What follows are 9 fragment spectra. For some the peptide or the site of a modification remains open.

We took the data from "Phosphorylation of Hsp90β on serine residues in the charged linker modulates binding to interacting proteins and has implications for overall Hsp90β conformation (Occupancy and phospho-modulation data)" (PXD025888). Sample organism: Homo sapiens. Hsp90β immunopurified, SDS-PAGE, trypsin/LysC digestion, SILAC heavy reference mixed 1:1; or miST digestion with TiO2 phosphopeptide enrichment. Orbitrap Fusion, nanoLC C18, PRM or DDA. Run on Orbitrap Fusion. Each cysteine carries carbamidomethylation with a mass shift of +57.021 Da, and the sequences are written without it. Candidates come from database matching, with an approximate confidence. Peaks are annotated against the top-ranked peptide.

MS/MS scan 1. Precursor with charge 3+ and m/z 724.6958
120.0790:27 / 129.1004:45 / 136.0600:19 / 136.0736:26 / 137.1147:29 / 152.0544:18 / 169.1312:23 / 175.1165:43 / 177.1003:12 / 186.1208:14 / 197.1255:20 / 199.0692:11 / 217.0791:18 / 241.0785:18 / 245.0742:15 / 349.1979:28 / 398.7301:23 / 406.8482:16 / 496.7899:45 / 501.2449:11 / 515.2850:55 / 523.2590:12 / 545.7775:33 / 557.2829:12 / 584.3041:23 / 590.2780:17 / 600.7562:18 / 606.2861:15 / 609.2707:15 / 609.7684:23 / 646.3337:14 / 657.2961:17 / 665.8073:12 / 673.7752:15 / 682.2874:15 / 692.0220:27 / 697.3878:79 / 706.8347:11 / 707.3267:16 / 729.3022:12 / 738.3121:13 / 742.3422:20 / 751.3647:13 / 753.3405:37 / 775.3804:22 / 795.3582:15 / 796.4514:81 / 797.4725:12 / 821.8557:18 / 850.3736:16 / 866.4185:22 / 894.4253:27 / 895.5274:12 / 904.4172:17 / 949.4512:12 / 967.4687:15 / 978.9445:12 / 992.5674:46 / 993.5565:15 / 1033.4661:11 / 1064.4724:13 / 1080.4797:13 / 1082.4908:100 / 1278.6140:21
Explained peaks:
175.1165: y1 +R
515.2850: y4 +PKD
682.2874: y5 +S(ph)
795.3582: y6 +L
894.4253: y7 +V
545.7775: y9 2+ +PV
606.2861: b5
753.3405: b6 +F
866.4185: b7 +I
967.4687: b8 +T
1082.4908: b9 +D
590.2780: b10 2+ +P
1278.6140: b11 +V
584.3041: y5-H3PO4
697.3878: y6-H3PO4
349.1979: y6-H3PO4 2+
796.4514: y7-H3PO4
398.7301: y7-H3PO4 2+
895.5274: y8-H3PO4
992.5674: y9-H3PO4
496.7899: y9-H3PO4 2+
775.3804: y13-NH3 2+
949.4512: b8-H2O
1064.4724: b9-H2O
692.0220: precursor-H3PO4 3+
169.1312: int(PV-CO)
197.1255: int(PV)
199.0692: int(TD-H2O)
217.0791: int(TD)
120.0790: F immonium
136.0736: Y immonium
993.5565: y9-H3PO4 13C
Proposed peptides:
- KYEQGFITDPVVLS(ph)PKDR | 0.99
Modified residues: phosphorylation on S14
Calculated mass: 2171.0664 Da

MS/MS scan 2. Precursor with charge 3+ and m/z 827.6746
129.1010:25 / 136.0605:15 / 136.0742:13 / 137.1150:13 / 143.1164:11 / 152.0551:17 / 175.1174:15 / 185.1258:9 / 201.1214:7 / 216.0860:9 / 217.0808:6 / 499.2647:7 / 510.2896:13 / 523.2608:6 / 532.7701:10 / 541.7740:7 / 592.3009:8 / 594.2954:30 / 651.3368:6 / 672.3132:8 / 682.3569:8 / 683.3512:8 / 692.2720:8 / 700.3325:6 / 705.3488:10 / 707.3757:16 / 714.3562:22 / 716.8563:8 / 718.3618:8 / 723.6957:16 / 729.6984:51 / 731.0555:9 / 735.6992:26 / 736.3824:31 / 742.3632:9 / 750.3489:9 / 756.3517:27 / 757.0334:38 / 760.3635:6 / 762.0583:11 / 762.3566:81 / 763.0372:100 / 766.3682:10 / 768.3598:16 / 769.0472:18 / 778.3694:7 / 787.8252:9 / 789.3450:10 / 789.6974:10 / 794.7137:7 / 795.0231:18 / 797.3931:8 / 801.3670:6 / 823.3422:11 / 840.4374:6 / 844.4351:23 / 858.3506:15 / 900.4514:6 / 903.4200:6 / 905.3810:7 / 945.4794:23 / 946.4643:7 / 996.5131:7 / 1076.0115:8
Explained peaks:
175.1174: y1 +R
523.2608: y4 +QGY
594.2954: y5 +A
707.3757: y6 +L
844.4351: y7 +H
945.4794: y8 +T
541.7740: y9 2+ +H
592.3009: y10 2+ +T
714.3562: y12 2+ +PF
532.7701: y9-H2O 2+
705.3488: y12-H2O 2+
797.3931: y14-H3PO4 2+
692.2720: b6-H3PO4
136.0742: Y immonium
Proposed peptides:
- GELS(ph)RS(ph)PS(ph)PFTHTHLAQGYR | 0.98
Modified residues: phosphorylation on S4, phosphorylation on S6 and phosphorylation on S8
Calculated mass: 2480.0077 Da

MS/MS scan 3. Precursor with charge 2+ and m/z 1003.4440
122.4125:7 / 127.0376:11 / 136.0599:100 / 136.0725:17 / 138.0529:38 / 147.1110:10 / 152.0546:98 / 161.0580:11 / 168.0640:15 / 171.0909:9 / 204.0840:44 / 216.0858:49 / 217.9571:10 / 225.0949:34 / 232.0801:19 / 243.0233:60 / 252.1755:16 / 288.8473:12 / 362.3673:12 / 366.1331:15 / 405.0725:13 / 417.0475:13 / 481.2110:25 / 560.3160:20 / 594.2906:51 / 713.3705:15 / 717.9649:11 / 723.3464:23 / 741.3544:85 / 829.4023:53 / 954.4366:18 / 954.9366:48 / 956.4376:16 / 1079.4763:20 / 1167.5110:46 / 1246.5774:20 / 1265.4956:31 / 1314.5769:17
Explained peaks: nothing assigned
Proposed peptides: not identified

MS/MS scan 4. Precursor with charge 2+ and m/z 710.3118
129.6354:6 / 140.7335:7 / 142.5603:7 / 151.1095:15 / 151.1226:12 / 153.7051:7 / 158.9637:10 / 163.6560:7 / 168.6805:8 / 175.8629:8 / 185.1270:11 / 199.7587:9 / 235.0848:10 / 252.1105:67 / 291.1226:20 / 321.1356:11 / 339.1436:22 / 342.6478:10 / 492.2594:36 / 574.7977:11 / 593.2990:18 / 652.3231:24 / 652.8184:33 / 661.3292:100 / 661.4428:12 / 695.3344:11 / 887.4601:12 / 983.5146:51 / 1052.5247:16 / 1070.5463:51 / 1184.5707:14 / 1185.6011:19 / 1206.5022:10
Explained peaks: nothing assigned
Proposed peptides: no confident match

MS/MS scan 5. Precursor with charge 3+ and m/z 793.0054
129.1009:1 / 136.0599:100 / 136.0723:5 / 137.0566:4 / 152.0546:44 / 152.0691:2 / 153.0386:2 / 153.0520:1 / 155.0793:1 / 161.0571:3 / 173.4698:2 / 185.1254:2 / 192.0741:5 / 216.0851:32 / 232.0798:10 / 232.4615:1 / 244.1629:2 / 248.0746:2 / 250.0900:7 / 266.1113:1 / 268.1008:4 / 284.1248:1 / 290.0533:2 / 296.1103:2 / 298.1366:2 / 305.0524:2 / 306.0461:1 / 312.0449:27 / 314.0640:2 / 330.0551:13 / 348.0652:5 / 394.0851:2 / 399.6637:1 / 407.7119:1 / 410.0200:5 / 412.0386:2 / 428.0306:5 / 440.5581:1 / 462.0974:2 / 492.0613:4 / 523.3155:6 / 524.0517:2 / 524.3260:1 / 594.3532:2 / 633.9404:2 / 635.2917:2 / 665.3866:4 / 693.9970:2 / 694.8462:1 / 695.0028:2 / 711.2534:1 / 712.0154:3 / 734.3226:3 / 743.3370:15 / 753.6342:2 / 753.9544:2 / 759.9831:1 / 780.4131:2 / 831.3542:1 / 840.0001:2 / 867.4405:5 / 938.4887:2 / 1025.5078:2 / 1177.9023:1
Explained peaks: nothing assigned
Proposed peptides: unidentified

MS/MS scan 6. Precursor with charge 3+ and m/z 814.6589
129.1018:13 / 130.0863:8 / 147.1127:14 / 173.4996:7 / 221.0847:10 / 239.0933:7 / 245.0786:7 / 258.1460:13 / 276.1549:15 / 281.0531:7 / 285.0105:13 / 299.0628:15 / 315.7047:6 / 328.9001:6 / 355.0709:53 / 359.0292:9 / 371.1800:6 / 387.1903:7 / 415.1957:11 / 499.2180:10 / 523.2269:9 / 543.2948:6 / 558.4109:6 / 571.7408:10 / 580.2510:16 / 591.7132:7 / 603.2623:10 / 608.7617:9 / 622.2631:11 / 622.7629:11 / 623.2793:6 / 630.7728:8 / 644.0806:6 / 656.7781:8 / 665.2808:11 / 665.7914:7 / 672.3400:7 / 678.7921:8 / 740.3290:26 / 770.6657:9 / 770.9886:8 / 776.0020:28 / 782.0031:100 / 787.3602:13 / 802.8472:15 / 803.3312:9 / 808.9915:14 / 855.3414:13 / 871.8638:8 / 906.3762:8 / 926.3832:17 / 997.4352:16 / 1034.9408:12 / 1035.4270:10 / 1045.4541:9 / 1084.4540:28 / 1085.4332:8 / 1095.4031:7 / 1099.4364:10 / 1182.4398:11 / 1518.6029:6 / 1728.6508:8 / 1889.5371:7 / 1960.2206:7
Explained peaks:
147.1127: y1 +K
276.1549: y2 +E
1095.4031: y9
1182.4398: y10 +S
591.7132: y10 2+
415.1957: b3 +REE
543.2948: b4 +K
672.3400: b5 +E
787.3602: b6 +D
1045.4541: b8 +EE
523.2269: b8 2+
580.2510: b9 2+ +N
630.7728: b10 2+ +T
802.8472: b14 2+
129.1018: y1-H2O
130.0863: y1-NH3
258.1460: y2-H2O
603.2623: y5-H3PO4
740.3290: y6-H3PO4
855.3414: y7-H3PO4
926.3832: y8-H3PO4
997.4352: y9-H3PO4
499.2180: y9-H3PO4 2+
1084.4540: y10-H3PO4
571.7408: b9-NH3 2+
622.2631: b10-NH3 2+
665.2808: b11-H2O 2+
665.7914: b11-NH3 2+
1034.9408: b18-H3PO4 2+
1099.4364: b19-H3PO4 2+
387.1903: a3
782.0031: precursor-H3PO4 3+
808.9915: precursor-NH3 3+
245.0786: int(ED)
622.7629: b10-NH3 2+ 13C
1035.4270: b18-H3PO4 2+ 13C
Proposed peptides:
- REEKEDEENTSAADHS(ph)EEEK | 0.99
Modified residues: phosphorylation on S16
Calculated mass: 2440.9504 Da

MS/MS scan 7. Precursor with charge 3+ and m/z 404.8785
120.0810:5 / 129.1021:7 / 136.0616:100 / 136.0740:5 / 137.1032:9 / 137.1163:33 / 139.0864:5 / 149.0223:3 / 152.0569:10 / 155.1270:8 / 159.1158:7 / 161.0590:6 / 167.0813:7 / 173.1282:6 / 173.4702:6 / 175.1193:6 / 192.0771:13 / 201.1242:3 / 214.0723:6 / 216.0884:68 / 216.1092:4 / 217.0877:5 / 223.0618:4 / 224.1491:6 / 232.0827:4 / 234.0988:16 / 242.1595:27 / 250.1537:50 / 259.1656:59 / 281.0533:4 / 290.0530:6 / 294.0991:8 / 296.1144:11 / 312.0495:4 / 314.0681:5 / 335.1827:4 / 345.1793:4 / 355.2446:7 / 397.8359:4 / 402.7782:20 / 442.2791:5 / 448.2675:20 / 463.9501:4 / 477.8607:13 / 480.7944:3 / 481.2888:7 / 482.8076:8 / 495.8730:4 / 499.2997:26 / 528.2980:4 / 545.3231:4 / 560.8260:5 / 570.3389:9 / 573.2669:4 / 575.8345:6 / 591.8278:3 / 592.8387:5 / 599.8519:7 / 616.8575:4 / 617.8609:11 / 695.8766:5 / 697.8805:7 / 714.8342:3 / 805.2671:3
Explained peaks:
155.1270: y1 +K(+8)
242.1595: y2 +S
355.2446: y3 +I
442.2791: y4 +S
499.2997: y5 +G
250.1537: y5 2+
570.3389: y6 +A
137.1163: y1-H2O
224.1491: y2-H2O
481.2888: y5-H2O
448.2675: b4-H3PO4
545.3231: b5-H3PO4
345.1793: int(GSIS)
Proposed peptides:
- K(+8)ELS(ph)PAGSISK(+8) | 0.99
Modified residues: a heavy SILAC label on K1, phosphorylation on S4 and a heavy SILAC label on K11
Calculated mass: 1211.6134 Da

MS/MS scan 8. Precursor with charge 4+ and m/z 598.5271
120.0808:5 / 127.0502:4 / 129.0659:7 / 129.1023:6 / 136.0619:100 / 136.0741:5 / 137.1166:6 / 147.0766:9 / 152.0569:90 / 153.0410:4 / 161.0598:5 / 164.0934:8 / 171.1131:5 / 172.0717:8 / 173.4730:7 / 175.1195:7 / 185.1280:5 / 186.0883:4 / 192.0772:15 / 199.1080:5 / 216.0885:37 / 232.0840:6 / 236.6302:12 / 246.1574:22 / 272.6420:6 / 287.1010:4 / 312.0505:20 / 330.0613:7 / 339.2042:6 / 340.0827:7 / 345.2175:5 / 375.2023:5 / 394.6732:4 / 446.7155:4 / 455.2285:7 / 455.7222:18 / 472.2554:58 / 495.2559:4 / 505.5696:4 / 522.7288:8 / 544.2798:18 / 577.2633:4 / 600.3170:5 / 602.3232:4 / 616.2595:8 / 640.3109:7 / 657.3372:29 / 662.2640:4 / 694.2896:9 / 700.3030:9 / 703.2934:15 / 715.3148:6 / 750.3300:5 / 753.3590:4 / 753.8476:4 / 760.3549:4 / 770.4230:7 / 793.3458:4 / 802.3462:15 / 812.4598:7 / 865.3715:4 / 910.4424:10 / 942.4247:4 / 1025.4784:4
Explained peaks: nothing assigned
Proposed peptides: not identified

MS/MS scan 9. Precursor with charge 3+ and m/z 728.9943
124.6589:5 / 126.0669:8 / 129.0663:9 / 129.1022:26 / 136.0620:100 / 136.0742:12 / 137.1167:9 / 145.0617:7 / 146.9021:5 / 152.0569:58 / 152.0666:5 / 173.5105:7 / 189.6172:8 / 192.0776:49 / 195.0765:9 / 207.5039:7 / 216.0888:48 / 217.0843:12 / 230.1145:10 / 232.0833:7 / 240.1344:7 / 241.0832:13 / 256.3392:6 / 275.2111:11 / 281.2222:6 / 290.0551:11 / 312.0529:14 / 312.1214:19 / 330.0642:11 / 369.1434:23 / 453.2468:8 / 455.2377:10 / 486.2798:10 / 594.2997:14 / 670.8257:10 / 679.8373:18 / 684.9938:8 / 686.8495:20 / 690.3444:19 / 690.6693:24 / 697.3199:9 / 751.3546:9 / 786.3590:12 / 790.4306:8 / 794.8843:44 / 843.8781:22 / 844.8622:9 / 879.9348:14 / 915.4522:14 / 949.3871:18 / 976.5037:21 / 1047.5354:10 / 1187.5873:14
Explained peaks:
275.2111: y2 +KK
790.4306: y6
976.5037: y8 +GE
1047.5354: y9 +A
843.8781: y15 2+
129.1022: y1-H2O
1187.5873: y11-H3PO4
594.2997: y11-H3PO4 2+
686.8495: y13-H3PO4 2+
751.3546: y14-H3PO4 2+
794.8843: y15-H3PO4 2+
879.9348: y17-H3PO4 2+
915.4522: y18-H3PO4 2+
241.0832: b2-NH3
312.1214: b3-NH3
369.1434: b4-NH3
697.3199: b7-H2O
230.1145: a2
Proposed peptides:
- QEAGISEGQGT(ph)AGEEEEKKK | 0.98
Modified residues: phosphorylation on T11
Calculated mass: 2183.9584 Da